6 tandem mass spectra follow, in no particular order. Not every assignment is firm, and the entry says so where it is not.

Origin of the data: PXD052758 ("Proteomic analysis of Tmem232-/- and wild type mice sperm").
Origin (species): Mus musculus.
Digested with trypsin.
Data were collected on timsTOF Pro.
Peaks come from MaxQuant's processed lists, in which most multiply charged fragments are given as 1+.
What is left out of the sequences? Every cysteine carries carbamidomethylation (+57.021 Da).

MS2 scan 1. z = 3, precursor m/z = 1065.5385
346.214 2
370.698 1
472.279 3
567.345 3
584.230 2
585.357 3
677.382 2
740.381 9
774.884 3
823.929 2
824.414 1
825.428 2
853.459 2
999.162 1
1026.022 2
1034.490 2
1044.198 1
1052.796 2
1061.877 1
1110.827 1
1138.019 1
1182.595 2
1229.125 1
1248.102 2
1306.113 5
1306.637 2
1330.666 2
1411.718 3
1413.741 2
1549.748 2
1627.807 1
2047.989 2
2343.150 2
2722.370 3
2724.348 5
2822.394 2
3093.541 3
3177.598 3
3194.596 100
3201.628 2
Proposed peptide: TTGIVLDSGD(-h2o)GVTHNVPIYEGYALPHAIM(ox)R - very weak; else TTGIVLDS(-h2o)GDGVTHNVPIYEGYALPHAIM(ox)R - very weak; else TTGIVLDSGDGVT(-h2o)HNVPIYEGYALPHAIM(ox)R - very weak; else TTGIVLDS(-h2o)GDGVTHNVPIYEGYALP(ox)HAIMR - very weak
Labelled peaks for the leading candidate: prec 3194.596, y6 740.381, b6 585.357, b16²⁺ 774.884, b5 472.279, b6-H2O 567.345, y26²⁺ 1411.718, y29 3093.541, y23²⁺ 1248.102, y14²⁺ 823.929, y26 2822.394, b20²⁺ 1026.022, y7 853.459, b17-H2O 1627.807, y6²⁺ 370.698, prec-CH4SO³⁺ 1044.198

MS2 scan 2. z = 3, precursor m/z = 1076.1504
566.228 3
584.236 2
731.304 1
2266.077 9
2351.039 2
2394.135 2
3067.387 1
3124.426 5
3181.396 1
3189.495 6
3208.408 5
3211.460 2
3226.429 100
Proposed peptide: CPETLFQPSFIGMESAGIHETTYNSIMK with a potassium ion in place of a proton (+37.956 Da); the site is not settled - weak
Labelled peaks: prec 3226.429, y21 2351.039

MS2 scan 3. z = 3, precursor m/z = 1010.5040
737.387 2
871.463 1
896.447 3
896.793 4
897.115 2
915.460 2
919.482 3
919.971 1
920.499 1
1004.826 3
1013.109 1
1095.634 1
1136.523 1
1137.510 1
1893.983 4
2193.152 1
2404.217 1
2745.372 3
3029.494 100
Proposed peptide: GLDGP(ox)P(ox)GPDGLQGPP(ox)GPP(ox)GTTSVAHGFLITR - very weak; else GLDGPP(ox)GP(ox)DGLQGPP(ox)GPP(ox)GTTSVAHGFLITR - very weak
Labelled peaks for the leading candidate: prec 3029.494, y19 1893.983, prec-NH3³⁺ 1004.826, y28³⁺ 915.460, b12 1136.523, y24 2404.217

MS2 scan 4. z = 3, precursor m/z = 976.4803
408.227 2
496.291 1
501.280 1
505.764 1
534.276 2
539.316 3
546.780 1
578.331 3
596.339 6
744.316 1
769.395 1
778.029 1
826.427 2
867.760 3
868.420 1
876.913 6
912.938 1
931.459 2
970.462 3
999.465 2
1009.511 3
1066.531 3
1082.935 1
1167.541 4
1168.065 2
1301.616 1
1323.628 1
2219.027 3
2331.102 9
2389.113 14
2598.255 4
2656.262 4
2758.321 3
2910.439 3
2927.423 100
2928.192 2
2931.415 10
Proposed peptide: GLTGPIGP(ox)P(ox)GP(ox)AGAP(ox)GDKGEAGPSGPP(ox)GPTGAR - very weak
Labelled peaks: prec 2927.423, y27 2389.113, b7 596.339, y30 2656.262, b7-H2O 578.331, y12 1066.531, prec-H2O³⁺ 970.462, b6 539.316, y25 2219.027, y11 1009.511, b5-H2O 408.227, b21²⁺ 931.459, y15 1323.628, y5 501.280

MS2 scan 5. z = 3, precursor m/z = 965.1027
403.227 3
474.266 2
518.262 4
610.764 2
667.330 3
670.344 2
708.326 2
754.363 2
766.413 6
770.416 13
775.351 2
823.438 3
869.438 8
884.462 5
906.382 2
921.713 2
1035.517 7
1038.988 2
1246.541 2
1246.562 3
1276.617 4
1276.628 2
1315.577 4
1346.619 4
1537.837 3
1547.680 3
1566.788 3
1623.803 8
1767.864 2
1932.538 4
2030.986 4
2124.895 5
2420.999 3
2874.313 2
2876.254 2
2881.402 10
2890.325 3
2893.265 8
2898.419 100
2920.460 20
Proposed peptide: GQCEKCQEILSVDCSTNNPAQAN(deam)LR - strong
Labelled peaks: y7 770.416, y8 884.462, y12 1346.619, b11-H2O 1315.577, b10 1246.562, y3 403.227, b13 1547.680, y4 474.266, b12-NH3²⁺ 708.326

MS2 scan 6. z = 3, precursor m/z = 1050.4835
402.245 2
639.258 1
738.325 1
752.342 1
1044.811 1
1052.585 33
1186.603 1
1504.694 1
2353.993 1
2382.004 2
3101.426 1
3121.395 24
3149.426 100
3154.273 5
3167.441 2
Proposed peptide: M(ox)KGQCE(-h2o)KCQEILSVDCSTNNPAQANLR - very weak; else M(ox)KGQCEKCQE(-h2o)ILSVDCSTNNPAQANLR - very weak
Labelled peaks for the leading candidate: prec 3149.426, y3 402.245, b10²⁺ 639.258, prec-NH3³⁺ 1044.811, b12²⁺ 752.342